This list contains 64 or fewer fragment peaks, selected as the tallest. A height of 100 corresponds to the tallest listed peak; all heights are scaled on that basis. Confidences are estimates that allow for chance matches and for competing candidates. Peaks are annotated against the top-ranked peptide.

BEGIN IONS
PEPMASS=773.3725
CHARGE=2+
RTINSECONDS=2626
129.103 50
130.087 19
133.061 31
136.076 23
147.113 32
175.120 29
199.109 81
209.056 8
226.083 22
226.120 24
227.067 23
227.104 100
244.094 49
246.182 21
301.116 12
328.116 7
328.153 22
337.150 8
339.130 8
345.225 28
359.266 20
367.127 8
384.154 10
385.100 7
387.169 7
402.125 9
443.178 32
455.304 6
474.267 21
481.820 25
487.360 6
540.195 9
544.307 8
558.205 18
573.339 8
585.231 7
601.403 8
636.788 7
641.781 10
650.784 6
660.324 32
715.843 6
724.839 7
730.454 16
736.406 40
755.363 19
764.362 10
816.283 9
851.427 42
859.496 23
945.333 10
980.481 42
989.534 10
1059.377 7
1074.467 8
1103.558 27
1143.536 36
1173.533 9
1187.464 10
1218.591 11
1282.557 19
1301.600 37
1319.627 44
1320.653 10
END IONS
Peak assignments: 147.113: y1 +K, 246.182: y2 +V, 359.266: y3 +L, 487.360: y4 +K, 601.403: y5 +N, 730.454: y6 +E, 859.496: y7 +E, 1103.558: y9 +DE, 1218.591: y10 +D, 1319.627: y11 +T, 660.324: y11(2+), 724.839: y12(2+) +E, 227.104: b2 +PE, 328.153: b3 +T, 443.178: b4 +D, 558.205: b5 +D, 816.283: b7 +EE, 945.333: b8 +E, 1059.377: b9 +N, 1187.464: b10 +K, 650.784: b11(2+) +L, 129.103: y1-H2O, 130.087: y1-NH3, 715.843: y12-H2O(2+), 540.195: b5-H2O, 585.231: b10-H2O(2+), 1282.557: b11-H2O, 641.781: b11-H2O(2+), 199.109: a2, 764.362: parent-H2O(2+), 226.083: internal-EN-H2O, 244.094: internal-EN
Likeliest peptide: PETDDEEENKLVK
Assignment confidence: 0.99
PTMs: none
Elemental formula: C64H104N16O28
Theoretical neutral mass: 1544.7206 Da
Precursor error: +6.4 ppm
Explained intensity: 56%
Backbone bonds with an ion: 12 of 12
Protein: Septin-7 (SEPTIN7, Q16181)
Species: Homo sapiens
Precursor neutral mass: 1544.730 Da

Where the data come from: Source species: Homo sapiens. Fragmented by HCD.